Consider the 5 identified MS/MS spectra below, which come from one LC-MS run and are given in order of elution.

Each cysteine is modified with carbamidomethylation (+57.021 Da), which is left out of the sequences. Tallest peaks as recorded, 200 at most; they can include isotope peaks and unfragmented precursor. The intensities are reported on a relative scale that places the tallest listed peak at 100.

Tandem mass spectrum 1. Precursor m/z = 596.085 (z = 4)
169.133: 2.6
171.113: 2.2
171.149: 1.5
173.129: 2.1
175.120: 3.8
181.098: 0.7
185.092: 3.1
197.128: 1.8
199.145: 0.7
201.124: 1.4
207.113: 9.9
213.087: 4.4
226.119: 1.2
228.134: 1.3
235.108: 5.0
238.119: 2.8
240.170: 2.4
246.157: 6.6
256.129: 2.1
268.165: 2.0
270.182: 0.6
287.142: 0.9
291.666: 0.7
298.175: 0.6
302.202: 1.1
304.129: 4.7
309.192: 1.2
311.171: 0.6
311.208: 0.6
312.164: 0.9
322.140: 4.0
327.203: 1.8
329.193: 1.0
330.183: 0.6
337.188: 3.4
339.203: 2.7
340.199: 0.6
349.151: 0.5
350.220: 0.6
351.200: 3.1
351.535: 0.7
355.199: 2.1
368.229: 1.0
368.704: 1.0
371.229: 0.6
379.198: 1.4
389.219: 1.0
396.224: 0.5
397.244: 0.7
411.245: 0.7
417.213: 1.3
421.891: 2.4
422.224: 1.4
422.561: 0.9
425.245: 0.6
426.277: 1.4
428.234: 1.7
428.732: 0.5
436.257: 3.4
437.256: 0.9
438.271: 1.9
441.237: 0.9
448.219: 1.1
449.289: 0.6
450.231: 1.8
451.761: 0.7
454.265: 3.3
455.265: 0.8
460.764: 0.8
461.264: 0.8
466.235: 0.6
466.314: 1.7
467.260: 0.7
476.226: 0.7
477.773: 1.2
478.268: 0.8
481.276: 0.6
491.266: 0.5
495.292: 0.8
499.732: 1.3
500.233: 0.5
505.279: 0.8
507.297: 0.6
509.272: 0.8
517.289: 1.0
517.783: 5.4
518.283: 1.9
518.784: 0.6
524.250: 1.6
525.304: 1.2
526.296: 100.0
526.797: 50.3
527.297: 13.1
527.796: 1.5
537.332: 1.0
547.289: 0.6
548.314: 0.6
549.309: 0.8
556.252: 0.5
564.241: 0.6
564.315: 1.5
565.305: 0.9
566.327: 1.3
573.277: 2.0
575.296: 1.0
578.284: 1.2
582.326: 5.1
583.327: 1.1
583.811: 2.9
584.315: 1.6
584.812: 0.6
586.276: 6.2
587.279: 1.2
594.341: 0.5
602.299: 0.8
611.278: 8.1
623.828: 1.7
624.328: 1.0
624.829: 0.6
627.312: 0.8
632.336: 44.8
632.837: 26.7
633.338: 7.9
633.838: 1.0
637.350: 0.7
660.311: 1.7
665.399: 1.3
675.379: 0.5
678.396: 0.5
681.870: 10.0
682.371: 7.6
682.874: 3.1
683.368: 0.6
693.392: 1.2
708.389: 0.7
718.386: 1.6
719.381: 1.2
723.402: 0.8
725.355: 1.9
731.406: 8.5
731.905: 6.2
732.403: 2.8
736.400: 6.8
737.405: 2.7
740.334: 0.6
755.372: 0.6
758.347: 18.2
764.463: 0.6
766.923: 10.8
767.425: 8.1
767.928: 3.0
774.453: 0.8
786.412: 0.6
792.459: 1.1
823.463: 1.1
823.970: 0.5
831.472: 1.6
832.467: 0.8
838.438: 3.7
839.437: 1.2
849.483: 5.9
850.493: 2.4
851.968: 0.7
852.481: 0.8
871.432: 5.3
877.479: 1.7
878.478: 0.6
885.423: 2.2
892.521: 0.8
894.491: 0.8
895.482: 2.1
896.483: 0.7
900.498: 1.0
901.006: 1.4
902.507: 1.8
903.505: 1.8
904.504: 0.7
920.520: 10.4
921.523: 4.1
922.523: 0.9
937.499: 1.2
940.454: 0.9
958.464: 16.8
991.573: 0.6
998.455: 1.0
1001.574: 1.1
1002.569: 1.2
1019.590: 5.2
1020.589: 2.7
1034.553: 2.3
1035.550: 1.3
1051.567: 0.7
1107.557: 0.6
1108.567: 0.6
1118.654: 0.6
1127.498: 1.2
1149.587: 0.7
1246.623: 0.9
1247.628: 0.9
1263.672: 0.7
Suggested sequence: GPTVVQPGIAVVPDPVLRPCPGR (confidence 99%)
PTMs: only the fixed ones
Formula: C106H177N31O29S
Monoisotopic mass: 2380.3049 Da
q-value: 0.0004
Order taken from the database: G1-T3, L17-R18, P19-C20, P21-G22
Fragment ions: 169.133 internal VP-CO, 171.113 internal GI, 171.149 internal VV-CO, 173.129 internal TV-CO, 175.120 y1, 185.092 internal PD-CO, 197.128 internal VP, 199.145 internal VV, 201.124 internal TV, 213.087 internal PD, 226.119 internal QP, 228.134 a3, 238.119 b3-H2O, 256.129 b3, 268.165 internal PGI, 270.182 internal AVV, 298.175 internal PTV, 312.164 y3-NH3, 327.203 a4, 329.193 y3, 337.188 b4-H2O, 339.203 internal PGIA, 351.200 y9(3+), 351.535 y9(3+)+i, 355.199 b4, 396.224 internal QPGI, 397.244 internal PTVV, 421.891 y11(3+), 422.224 y11(3+)+i, 422.561 y11(3+)+2i, 428.234 y7(2+), 428.732 y7(2+)+i, 436.257 b5-H2O, 437.256 b5-H2O+i, 438.271 internal PGIAV, 454.265 b5, 455.265 b5+i, 466.314 internal PVLR, 477.773 y8(2+), 517.783 y9-NH3(2+), 518.283 y9-NH3(2+)+i, 518.784 y9-NH3(2+)+2i, 525.304 internal PTVVQ, 526.296 y9(2+), 526.797 y9(2+)+i, 527.297 y9(2+)+2i, 527.796 y9(2+)+3i, 549.309 y15(3+), 564.315 b6-H2O, 565.305 b6-NH3, 575.296 y10-NH3(2+), 582.326 b6, 583.327 b6+i, 583.811 y10(2+), 584.315 y10(2+)+i, 584.812 y10(2+)+2i, 586.276 y5, 587.279 y5+i, 623.828 y11-NH3(2+), 624.328 y11-NH3(2+)+i, 624.829 y11-NH3(2+)+2i, 632.336 y11(2+), 632.837 y11(2+)+i, 633.338 y11(2+)+2i, 633.838 y11(2+)+3i, 678.396 internal PDPVLR, 681.870 y12(2+), 682.371 y12(2+)+i, 682.874 y12(2+)+2i, 718.386 b8-H2O, 723.402 internal PVLRPC, 725.355 y6-NH3, 731.406 y13(2+), 731.905 y13(2+)+i, 732.403 y13(2+)+2i, 736.400 b8, 737.405 b8+i, 766.923 y14(2+), 767.425 y14(2+)+i, 767.928 y14(2+)+2i, 823.463 y15(2+), 823.970 y15(2+)+i, 831.472 b9-H2O, 838.438 y7-NH3, 839.437 y7-NH3+i, 849.483 b9, 850.493 b9+i, 851.968 y16(2+), 892.521 a10, 900.498 y17(2+), 901.006 y17(2+)+i, 902.507 b10-H2O, 903.505 b10-H2O+i, 904.504 b10-H2O+2i, 920.520 b10, 921.523 b10+i, 922.523 b10+2i, 937.499 y8-NH3, 1001.574 b11-H2O, 1002.569 b11-NH3, 1019.590 b11, 1020.589 b11+i, 1034.553 y9-NH3, 1035.550 y9-NH3+i, 1118.654 b12, 1149.587 y10-NH3, 1246.623 y11-NH3, 1247.628 y11-NH3+i, 1263.672 y11

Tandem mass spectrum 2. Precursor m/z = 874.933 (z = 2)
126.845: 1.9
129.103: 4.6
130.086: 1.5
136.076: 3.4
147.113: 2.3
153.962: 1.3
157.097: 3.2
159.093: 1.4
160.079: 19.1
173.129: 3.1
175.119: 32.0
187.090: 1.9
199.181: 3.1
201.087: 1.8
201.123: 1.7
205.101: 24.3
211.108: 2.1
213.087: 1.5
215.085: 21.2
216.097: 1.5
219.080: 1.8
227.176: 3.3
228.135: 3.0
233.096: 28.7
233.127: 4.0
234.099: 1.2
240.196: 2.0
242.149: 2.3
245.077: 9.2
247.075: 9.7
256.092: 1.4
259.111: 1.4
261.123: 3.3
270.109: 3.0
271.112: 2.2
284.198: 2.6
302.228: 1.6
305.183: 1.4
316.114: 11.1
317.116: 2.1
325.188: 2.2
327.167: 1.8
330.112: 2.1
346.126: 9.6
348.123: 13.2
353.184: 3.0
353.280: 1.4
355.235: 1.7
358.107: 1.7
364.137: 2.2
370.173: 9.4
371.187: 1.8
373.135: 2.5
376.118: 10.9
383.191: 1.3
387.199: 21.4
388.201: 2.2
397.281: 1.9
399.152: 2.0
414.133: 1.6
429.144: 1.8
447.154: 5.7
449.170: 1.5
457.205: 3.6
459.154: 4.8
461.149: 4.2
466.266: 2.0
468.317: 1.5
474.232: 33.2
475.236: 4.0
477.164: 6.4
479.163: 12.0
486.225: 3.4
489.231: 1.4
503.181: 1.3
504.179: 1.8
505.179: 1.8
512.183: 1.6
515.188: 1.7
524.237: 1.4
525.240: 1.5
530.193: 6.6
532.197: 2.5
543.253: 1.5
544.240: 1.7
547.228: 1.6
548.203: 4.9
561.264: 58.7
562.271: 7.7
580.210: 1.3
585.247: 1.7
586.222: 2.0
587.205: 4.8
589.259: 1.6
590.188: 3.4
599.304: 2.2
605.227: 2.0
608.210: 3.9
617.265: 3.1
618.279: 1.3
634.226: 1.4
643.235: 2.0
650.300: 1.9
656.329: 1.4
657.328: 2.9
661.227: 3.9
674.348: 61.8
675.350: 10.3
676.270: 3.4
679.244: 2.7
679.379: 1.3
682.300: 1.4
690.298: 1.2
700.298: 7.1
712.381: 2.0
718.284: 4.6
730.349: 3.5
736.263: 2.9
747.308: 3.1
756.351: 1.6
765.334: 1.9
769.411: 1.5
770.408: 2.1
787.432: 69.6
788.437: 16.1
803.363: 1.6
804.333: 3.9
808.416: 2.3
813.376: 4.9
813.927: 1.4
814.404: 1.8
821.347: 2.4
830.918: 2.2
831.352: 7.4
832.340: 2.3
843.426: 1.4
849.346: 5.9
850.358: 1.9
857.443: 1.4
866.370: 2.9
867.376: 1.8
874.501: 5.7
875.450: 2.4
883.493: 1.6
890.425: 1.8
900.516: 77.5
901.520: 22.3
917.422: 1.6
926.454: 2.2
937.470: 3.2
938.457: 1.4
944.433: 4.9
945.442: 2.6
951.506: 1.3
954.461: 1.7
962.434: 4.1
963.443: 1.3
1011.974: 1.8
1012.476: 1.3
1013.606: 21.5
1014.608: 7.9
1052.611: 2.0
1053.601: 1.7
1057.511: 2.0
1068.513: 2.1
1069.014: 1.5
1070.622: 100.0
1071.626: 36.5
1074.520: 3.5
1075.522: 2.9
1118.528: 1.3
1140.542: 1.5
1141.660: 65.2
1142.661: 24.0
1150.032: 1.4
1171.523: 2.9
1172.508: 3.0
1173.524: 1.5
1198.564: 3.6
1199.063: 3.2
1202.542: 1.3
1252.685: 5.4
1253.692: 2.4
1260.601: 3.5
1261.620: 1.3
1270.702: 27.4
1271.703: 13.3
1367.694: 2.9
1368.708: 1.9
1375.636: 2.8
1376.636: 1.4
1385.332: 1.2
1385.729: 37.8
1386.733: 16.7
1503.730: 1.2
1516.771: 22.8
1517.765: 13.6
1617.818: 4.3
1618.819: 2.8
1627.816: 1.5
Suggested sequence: MTMDEAGLLLLSSPDR (confidence 99%)
PTMs: none
Formula: C73H125N19O26S2
Monoisotopic mass: 1747.8485 Da
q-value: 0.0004
Order taken from the database: P14-D15
Fragment ions: 173.129 internal LS-CO, 175.119 y1, 199.181 internal LL-CO, 201.087 internal EA, 201.123 internal LS, 205.101 a2, 213.087 internal PD, 215.085 b2-H2O, 219.080 internal MD-CO, 227.176 internal LL, 233.096 b2, 234.099 b2+i, 242.149 internal AGL, 245.077 internal DE, 247.075 internal MD, 284.198 internal GLL, 316.114 internal DEA, 317.116 internal DEA+i, 330.112 internal TMD-H2O, 346.126 b3-H2O, 348.123 internal TMD, 355.235 internal AGLL, 358.107 internal MDE-H2O, 364.137 b3, 370.173 y3-NH3, 373.135 internal DEAG, 376.118 internal MDE, 387.199 y3, 388.201 y3+i, 397.281 internal GLLL, 447.154 internal MDEA, 457.205 y4-NH3, 461.149 b4-H2O, 474.232 y4, 475.236 y4+i, 477.164 internal TMDE, 479.163 b4, 543.253 y5-H2O, 544.240 y5-NH3, 561.264 y5, 562.271 y5+i, 580.210 a5, 608.210 b5, 657.328 y6-NH3, 661.227 b6-H2O, 674.348 y6, 675.350 y6+i, 679.244 b6, 736.263 b7, 770.408 y7-NH3, 787.432 y7, 788.437 y7+i, 849.346 b8, 883.493 y8-NH3, 900.516 y8, 901.520 y8+i, 962.434 b9, 963.443 b9+i, 1013.606 y9, 1014.608 y9+i, 1052.611 y10-H2O, 1053.601 y10-NH3, 1057.511 b10-H2O, 1070.622 y10, 1071.626 y10+i, 1141.660 y11, 1142.661 y11+i, 1252.685 y12-H2O, 1253.692 y12-H2O+i, 1270.702 y12, 1271.703 y12+i, 1385.729 y13, 1386.733 y13+i, 1516.771 y14, 1517.765 y14+i, 1617.818 y15, 1618.819 y15+i

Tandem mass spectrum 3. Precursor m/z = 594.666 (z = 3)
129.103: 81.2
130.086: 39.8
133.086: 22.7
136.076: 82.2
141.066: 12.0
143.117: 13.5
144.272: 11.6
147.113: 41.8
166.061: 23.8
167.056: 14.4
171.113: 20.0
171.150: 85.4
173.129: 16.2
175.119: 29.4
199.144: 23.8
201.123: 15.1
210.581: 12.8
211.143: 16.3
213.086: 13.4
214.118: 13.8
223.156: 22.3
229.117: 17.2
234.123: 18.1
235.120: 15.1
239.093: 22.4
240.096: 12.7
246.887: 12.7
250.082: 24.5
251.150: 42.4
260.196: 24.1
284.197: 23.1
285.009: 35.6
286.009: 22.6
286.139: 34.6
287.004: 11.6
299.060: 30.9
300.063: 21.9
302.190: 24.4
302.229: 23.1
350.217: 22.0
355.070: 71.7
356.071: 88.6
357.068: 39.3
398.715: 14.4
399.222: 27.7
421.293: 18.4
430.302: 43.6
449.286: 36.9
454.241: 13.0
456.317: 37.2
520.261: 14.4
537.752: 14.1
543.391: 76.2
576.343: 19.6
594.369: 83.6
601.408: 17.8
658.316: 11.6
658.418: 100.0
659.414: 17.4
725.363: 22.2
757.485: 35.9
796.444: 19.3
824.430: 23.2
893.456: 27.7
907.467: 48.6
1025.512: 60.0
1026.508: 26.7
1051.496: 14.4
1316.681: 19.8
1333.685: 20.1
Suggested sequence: VVLHPDYSNVDIGLIK (confidence 99%)
PTMs: none
Formula: C82H132N20O24
Monoisotopic mass: 1780.9723 Da
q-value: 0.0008
Order taken from the database: L3-H4, P5-Y7, S8-N9, G13-L14
Fragment ions: 129.103 y1-H2O, 130.086 y1-NH3, 136.076 imm(Y), 147.113 y1, 171.150 a2, 199.144 b2, 260.196 y2, 284.197 internal IGL, 286.139 internal DIG, 350.217 internal VLH, 399.222 internal DIGL, 421.293 a4, 430.302 y4, 449.286 b4, 543.391 y5, 658.418 y6, 757.485 y7, 824.430 b7, 893.456 b8-H2O, 1025.512 b9, 1026.508 b9+i, 1316.681 y12-NH3, 1333.685 y12

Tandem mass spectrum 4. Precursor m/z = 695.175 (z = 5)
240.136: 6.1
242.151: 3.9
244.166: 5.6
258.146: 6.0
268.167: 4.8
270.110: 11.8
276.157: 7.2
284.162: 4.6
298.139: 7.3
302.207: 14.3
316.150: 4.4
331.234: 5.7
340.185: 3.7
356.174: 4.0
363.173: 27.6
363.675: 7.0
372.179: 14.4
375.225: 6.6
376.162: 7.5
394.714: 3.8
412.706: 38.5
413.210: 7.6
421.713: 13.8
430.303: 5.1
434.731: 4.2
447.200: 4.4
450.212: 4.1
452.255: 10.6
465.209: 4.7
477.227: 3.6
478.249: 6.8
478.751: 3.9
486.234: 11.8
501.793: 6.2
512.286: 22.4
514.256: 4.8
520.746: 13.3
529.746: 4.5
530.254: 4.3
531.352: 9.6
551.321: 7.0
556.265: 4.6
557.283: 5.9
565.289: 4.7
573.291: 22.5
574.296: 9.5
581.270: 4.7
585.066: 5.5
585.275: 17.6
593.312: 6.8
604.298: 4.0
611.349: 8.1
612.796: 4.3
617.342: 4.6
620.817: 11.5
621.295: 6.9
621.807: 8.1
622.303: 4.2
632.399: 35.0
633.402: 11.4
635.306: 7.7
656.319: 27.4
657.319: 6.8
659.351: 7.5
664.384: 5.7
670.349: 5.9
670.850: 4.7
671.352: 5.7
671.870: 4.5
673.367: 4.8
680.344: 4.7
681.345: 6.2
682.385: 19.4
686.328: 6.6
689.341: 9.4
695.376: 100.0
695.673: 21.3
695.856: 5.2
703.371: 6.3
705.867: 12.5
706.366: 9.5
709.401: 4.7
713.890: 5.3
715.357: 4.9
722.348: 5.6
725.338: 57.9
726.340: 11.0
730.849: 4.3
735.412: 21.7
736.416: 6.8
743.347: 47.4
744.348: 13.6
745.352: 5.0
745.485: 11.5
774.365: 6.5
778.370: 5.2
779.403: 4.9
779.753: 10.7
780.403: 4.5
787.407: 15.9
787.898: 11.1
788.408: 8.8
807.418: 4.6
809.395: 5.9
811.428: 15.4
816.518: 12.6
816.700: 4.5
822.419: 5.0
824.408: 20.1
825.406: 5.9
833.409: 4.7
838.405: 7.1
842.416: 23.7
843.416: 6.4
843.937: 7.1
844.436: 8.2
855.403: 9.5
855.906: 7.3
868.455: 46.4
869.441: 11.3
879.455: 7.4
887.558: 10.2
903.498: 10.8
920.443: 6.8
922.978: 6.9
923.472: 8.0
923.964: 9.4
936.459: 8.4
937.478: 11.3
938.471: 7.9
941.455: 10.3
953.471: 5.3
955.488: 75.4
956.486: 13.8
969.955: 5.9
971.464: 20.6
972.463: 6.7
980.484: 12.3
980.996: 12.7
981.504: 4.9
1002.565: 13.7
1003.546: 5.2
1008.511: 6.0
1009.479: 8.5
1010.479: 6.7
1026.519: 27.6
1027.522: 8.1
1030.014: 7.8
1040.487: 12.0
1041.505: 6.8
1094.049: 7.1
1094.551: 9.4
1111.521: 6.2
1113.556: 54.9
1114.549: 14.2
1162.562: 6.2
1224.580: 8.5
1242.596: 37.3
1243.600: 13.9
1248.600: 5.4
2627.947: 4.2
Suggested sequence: LHLQTAAPAVVALGAVDSALYAVGGSSHRPLNMGK (confidence 90%)
PTMs: none
Formula: C153H251N45O45S
Monoisotopic mass: 3470.8456 Da
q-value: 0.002
Order taken from the database: L1-A6, P8-A9, A12-L13, G14-A15, G24-R29, P30-K35
Fragment ions: 452.255 b9(2+), 501.793 b10(2+), 551.321 b11(2+), 620.817 y12(2+), 659.351 y6, 664.384 b6, 670.349 y13(2+), 670.850 y13(2+)+i, 671.352 y13(2+)+2i, 705.867 y14(2+), 706.366 y14(2+)+i, 735.412 b7, 736.416 b7+i, 787.407 y15(2+), 843.937 y16(2+), 844.436 y16(2+)+i, 879.455 y17(2+), 903.498 b9, 922.978 y18(2+), 923.472 y18(2+)+i, 971.464 y19-H2O(2+), 980.484 y19(2+), 1002.565 b10, 1030.014 y20(2+), 1094.049 y22(2+), 1094.551 y22(2+)+i
Probably mixed in: HAFTGAASVESASGEAVHVEK, 3+, precursor 695.34. Ions: 276.157 y2, 375.225 y3, 585.275 b6, 611.349 y5, 682.385 y6, 743.347 b8, 811.428 y7, 842.416 b9, 868.455 y8, 955.488 y9, 1026.519 y10, 1113.556 y11, 1242.596 y12

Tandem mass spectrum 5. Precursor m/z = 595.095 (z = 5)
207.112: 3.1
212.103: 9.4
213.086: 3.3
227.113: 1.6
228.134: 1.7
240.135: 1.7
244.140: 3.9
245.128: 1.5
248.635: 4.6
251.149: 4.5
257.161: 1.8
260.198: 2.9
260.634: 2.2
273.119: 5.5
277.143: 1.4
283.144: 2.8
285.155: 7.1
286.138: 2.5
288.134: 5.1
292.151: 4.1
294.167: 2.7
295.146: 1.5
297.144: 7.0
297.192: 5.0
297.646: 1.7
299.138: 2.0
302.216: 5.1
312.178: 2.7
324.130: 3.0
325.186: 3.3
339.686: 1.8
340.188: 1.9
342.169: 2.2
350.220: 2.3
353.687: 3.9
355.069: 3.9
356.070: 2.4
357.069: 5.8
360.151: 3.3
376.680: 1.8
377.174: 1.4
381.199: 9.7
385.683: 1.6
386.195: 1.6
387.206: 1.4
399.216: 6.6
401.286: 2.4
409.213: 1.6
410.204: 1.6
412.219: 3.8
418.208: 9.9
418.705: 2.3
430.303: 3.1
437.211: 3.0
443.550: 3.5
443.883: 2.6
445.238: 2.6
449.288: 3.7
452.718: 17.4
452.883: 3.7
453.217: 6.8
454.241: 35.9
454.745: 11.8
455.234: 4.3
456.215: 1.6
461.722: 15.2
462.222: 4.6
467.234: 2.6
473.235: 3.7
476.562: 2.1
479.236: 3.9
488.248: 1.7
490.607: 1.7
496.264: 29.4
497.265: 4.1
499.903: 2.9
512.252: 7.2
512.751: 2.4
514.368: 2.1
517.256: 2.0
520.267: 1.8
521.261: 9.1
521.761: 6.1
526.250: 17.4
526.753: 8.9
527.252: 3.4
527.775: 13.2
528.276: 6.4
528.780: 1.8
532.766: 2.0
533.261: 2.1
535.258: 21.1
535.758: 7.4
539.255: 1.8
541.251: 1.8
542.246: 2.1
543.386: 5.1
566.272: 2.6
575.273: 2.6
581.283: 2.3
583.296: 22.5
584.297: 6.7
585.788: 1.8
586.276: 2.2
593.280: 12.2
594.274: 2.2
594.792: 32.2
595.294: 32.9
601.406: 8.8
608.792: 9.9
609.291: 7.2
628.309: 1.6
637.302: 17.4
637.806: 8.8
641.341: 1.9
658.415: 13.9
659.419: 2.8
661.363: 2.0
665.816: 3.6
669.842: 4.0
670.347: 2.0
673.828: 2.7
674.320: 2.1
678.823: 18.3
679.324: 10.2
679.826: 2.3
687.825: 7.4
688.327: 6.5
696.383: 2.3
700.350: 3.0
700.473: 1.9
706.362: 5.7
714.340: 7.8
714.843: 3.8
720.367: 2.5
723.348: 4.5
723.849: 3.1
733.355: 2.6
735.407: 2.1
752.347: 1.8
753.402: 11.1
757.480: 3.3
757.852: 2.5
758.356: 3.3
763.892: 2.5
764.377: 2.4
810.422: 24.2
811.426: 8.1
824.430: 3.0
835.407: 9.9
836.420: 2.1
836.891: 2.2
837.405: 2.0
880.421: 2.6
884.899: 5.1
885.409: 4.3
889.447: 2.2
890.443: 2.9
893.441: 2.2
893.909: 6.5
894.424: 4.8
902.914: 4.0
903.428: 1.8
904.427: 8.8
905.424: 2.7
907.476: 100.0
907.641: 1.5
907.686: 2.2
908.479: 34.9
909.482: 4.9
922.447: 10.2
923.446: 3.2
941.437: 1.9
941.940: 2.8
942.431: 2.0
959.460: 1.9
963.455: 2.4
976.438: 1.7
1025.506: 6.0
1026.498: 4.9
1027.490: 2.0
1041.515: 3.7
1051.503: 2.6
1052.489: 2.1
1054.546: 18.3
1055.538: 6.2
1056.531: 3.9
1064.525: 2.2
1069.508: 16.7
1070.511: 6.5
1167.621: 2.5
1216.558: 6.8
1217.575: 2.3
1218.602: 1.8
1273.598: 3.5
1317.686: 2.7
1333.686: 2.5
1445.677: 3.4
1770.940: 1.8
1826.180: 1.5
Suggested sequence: SRHPDLESFFGTASTGNIFPGGLSPSHR (confidence 99%)
PTMs: none
Formula: C131H195N39O41
Monoisotopic mass: 2970.4373 Da
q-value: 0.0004
Order taken from the database: S1-R2, P4-D5, P25-S26, H27-R28
Fragment ions: 212.103 internal PGG, 213.086 internal PD, 227.113 b2-NH3, 228.134 internal NI, 244.140 b2, 245.128 internal FP, 248.635 y4(2+), 273.119 internal TGN, 283.144 y5-H2O(2+), 285.155 internal GNI, 288.134 b5-H2O(2+), 292.151 y5(2+), 294.167 y2-H2O, 295.146 internal FF, 297.144 b5(2+), 297.646 b5(2+)+i, 312.178 y2, 325.186 internal PGGL, 339.686 y6-H2O(2+), 353.687 b6(2+), 360.151 internal STGN, 381.199 b3, 412.219 internal PGGLS, 418.208 b7(2+), 445.238 y9-H2O(2+), 452.718 b8-H2O(2+), 453.217 internal FFGT, 454.241 y9(2+), 454.745 y9(2+)+i, 461.722 b8(2+), 462.222 b8(2+)+i, 479.236 y4-NH3, 496.264 y4, 497.265 y4+i, 526.250 b9-H2O(2+), 526.753 b9-H2O(2+)+i, 527.252 b9-H2O(2+)+2i, 527.775 y10(2+), 528.276 y10(2+)+i, 528.780 y10(2+)+2i, 535.258 b9(2+), 535.758 b9(2+)+i, 542.246 internal PDLES, 566.272 y5-NH3, 575.273 b5-H2O, 583.296 y5, 584.297 y5+i, 593.280 b5, 608.792 b10(2+), 609.291 b10(2+)+i, 637.302 b11(2+), 637.806 b11(2+)+i, 641.341 y12(2+), 669.842 y13(2+), 670.347 y13(2+)+i, 678.823 b12-H2O(2+), 679.324 b12-H2O(2+)+i, 679.826 b12-H2O(2+)+2i, 687.825 b12(2+), 688.327 b12(2+)+i, 696.383 y6, 706.362 b6, 714.340 b13-H2O(2+), 714.843 b13-H2O(2+)+i, 720.367 y14(2+), 723.348 b13(2+), 723.849 b13(2+)+i, 753.402 y7, 757.852 b14-H2O(2+), 758.356 b14-NH3(2+), 763.892 y15(2+), 810.422 y8, 811.426 y8+i, 835.407 b7, 836.891 b16-H2O(2+), 890.443 y9-NH3, 893.909 b17-H2O(2+), 902.914 b17(2+), 904.427 b8-H2O, 905.424 b8-H2O+i, 907.476 y9, 908.479 y9+i, 909.482 y9+2i, 922.447 b8, 923.446 b8+i, 959.460 b18(2+), 1025.506 y20(2+), 1041.515 a9, 1051.503 b9-H2O, 1052.489 b9-NH3, 1054.546 y10, 1069.508 b9, 1070.511 b9+i, 1167.621 y11, 1273.598 b11, 1445.677 b13

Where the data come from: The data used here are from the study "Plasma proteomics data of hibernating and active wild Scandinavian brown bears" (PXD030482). Material from Ursus arctos arctos was analysed. EDTA plasma denatured with deoxycholate, reduced, alkylated, 50K MWCO filtration, permeate trypsin digested, StageTip desalted; nanoLC (C18, 60 min gradient) Q Exactive HF, data-dependent top-20 HCD, positive mode. The proteins were cleaved with trypsin. Acquisition details: instrument Q Exactive HF, fragmentation HCD.